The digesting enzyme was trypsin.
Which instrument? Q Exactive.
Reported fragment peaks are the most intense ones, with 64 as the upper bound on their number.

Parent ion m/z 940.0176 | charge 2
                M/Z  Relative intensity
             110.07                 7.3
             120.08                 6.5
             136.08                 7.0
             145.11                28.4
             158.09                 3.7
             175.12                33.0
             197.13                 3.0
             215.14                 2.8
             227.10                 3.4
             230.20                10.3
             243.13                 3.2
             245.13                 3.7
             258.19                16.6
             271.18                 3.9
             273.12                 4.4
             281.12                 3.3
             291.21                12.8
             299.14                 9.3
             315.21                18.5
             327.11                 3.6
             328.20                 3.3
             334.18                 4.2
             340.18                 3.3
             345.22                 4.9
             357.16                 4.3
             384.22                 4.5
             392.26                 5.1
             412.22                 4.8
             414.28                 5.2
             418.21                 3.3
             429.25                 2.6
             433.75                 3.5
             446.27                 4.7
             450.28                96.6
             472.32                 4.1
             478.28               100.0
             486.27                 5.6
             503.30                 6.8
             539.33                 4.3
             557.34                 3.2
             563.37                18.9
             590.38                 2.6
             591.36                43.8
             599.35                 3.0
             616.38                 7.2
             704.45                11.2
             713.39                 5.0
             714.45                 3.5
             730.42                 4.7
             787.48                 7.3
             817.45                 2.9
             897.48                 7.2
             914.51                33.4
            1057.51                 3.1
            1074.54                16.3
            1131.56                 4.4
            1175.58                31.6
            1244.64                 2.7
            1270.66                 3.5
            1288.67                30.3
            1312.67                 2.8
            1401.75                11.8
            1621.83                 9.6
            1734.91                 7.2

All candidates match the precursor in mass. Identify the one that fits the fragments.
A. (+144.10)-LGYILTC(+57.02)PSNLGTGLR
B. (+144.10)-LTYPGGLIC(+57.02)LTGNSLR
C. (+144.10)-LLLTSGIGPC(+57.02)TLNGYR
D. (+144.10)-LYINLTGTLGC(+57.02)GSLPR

Select A ((+144.10)-LGYILTC(+57.02)PSNLGTGLR). Series b and y, matched ions: 18 for A, 3 for B, 3 for C and 3 for D.

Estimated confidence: 0.99
Peak identities: 175.12: y1 | 345.22: y3 | 446.27: y4 | 503.30: y5 | 616.38: y6 | 730.42: y7 | 817.45: y8 | 914.51: y9 | 1074.54: y10 | 1175.58: y11 | 1288.67: y12 | 1401.75: y13 | 1621.83: y15 | 258.19: b1 | 315.21: b2 | 478.28: b3 | 591.36: b4 | 704.45: b5 | 158.09: y1-NH3 | 271.18: y2-NH3 | 328.20: y3-NH3 | 429.25: y4-NH3 | 486.27: y5-NH3 | 599.35: y6-NH3 | 713.39: y7-NH3 | 897.48: y9-NH3 | 1057.51: y10-NH3 | 1270.66: y12-H2O | 787.48: b6-H2O | 230.20: a1 | 450.28: a3 | 563.37: a4 | 197.13: int. LT-H2O | 215.14: int. LT | 281.12: int. PSN-H2O | 299.14: int. PSN | 334.18: int. GYI | 412.22: int. PSNL | 136.08: Imm-Y | 145.11: whole tag